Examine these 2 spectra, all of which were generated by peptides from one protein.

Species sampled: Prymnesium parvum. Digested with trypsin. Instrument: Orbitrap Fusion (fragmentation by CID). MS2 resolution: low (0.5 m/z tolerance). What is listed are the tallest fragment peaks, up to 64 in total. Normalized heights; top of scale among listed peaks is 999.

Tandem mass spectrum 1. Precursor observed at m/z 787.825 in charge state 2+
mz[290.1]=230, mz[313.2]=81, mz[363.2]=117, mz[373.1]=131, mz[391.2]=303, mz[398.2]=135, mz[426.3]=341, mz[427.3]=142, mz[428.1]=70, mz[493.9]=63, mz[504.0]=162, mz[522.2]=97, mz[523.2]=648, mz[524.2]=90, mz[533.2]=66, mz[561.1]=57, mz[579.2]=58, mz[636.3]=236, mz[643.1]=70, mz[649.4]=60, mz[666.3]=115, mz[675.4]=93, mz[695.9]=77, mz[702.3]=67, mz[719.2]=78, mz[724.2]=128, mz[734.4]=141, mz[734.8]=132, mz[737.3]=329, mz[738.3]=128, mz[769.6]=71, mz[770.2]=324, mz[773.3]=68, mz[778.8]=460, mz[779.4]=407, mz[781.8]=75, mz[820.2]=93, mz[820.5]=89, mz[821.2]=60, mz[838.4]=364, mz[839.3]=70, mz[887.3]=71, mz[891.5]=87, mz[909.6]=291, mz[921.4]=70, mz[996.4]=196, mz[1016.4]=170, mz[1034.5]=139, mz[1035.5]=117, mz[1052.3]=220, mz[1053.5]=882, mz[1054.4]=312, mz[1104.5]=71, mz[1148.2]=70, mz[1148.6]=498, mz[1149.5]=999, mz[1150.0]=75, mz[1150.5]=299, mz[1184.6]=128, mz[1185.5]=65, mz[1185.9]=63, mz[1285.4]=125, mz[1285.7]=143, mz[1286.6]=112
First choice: C(cam)ETMGSATTIC(cam)TDK, probability 99%
Marked peaks: b2 (290.1), y3 or a3 (363.2), b3-H2O (373.1), b3 (391.2), b4-H2O (504.0), b4 (522.2), y4 (523.2), y4 isotope (524.2), b5-H2O (561.1), b5 (579.2), y5 (636.3), b6 (666.3), b7-H2O (719.2), y6 (737.3), y6 isotope (738.3), prec-H2O++ (778.8), y7 (838.4), y7 isotope (839.3), y8-H2O (891.5), y8 (909.6), b9-H2O (921.4), y9 (996.4), b10-H2O (1034.5), b10 (1052.3), y10 (1053.5), y10 isotope (1054.4), y11 (1184.6), y11 isotope (1185.5), y12 (1285.7), y12 isotope (1286.6)

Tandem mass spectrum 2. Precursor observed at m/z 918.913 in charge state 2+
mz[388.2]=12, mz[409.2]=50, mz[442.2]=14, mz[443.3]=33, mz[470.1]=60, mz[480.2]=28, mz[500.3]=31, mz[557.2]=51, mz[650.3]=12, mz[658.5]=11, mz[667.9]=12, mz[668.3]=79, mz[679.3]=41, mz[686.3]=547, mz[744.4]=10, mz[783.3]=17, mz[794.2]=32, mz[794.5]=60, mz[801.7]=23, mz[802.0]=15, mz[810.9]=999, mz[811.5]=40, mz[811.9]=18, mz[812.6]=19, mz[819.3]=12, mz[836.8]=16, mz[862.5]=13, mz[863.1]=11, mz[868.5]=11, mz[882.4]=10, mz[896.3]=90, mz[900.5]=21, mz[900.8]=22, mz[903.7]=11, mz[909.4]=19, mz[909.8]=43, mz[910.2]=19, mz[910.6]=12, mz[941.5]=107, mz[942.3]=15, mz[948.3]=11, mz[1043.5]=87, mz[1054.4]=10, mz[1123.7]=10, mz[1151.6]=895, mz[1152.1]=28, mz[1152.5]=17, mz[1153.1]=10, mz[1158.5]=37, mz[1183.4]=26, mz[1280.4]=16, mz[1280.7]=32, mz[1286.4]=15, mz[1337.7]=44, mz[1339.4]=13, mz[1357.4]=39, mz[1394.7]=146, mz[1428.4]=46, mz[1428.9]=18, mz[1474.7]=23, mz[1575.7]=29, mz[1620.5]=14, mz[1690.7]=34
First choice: TDPEGGEPIFDQAAFDK, probability 99%
Marked peaks: y3 (409.2), b4 (443.3), y4 (480.2), b5 (500.3), b6 (557.2), b7-H2O (668.3), y6 (679.3), b7 (686.3), y7 (794.5), y15++ (810.9), b9 (896.3), prec-H2O++ (909.8), y8 (941.5), y8 isotope (942.3), b10 (1043.5), y10 (1151.6), b11 (1158.5), y11 (1280.7), y12 (1337.7), b13 (1357.4), y13 (1394.7), b14 (1428.4), b15 (1575.7), b16 (1690.7)

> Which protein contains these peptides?
Cation-transporting P-type ATPase N-terminal domain-containing protein (AB1Y20_012742, A0AB34IM98).

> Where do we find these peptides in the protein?
CETMGSATTICTDK (367-380), TDPEGGEPIFDQAAFDK (686-702).

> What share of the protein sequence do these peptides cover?
Residue count: 31 covered of 1106 total (3%).